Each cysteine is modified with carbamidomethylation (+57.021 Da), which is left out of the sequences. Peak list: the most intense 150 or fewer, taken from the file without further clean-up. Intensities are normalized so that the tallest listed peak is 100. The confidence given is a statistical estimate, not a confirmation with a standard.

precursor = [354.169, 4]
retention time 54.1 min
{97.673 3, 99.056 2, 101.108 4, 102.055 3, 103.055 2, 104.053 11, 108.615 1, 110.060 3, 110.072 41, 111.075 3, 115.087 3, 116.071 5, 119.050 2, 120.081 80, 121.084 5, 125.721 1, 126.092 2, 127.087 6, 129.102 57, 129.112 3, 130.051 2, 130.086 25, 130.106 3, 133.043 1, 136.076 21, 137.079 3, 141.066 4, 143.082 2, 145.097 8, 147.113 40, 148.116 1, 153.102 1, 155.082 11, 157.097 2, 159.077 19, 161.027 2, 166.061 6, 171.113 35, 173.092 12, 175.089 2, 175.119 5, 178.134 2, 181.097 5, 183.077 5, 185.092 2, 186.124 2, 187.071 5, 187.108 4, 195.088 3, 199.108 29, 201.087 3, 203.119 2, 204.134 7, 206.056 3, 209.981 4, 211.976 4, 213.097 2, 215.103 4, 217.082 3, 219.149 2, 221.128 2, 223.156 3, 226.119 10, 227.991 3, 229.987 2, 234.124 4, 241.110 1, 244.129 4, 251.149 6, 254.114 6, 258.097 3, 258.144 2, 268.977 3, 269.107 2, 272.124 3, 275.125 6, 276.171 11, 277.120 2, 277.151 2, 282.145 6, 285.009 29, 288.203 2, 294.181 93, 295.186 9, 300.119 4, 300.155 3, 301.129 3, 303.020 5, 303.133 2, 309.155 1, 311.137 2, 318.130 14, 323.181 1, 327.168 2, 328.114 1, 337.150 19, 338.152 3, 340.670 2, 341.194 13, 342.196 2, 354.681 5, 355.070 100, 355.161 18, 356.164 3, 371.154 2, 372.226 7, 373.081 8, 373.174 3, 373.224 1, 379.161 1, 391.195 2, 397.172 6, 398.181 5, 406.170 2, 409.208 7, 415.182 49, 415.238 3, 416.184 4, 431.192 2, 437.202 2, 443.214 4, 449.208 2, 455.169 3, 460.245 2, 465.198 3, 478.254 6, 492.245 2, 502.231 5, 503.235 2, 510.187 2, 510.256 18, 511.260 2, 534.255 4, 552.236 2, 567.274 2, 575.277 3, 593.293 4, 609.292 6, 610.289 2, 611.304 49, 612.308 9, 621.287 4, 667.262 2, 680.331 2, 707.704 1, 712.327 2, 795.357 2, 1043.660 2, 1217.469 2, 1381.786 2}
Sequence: EAATFVDAMHHGK
Assignment confidence: secure
Mods: none
Chemical formula: C61H92N18O19S
Theoretical neutral mass: 1412.6507 Da
Matched intensity: 31%
Bonds covered: 10 of 12
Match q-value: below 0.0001
From protein: Pentacotripeptide-repeat region of PRORP domain-containing protein (LtaPh_2904451, A0A640KL19)
Protein's organism: Leishmania tarentolae
Neutral mass: 1412.647 Da
Order not fixed by the main ion series: E1-A2, F5-V6
Peak assignments: 147.113 y1, 204.134 y2, 341.194 y3, 478.254 y4, 609.292 y5, 680.331 y6, 340.670 y6(2+), 795.357 y7, 398.181 y7(2+), 201.087 b2, 272.124 b3, 373.174 b4, 129.102 y1-H2O, 130.086 y1-NH3, 186.124 y2-H2O, 187.108 y2-NH3, 323.181 y3-H2O, 460.245 y4-H2O, 183.077 b2-H2O, 254.114 b3-H2O, 502.231 b5-H2O, 102.055 a1, 173.092 a2, 244.129 a3, 391.195 internal-AATF, 455.169 internal-DAMH, 101.108 imm. K, 104.053 imm. M, 110.072 imm. H, 120.081 imm. F, 111.075 imm. H isotope, 121.084 imm. F isotope, 148.116 y1 isotope, 342.196 y3 isotope, 503.235 b5-H2O isotope

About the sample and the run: The study covers Leishmania tarentolae and Trypanosoma cruzi cruzi. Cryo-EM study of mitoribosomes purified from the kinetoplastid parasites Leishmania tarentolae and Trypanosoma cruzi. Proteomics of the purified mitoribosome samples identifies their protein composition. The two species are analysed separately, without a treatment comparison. The digest was prepared with trypsin. Spectrometer: Q Exactive.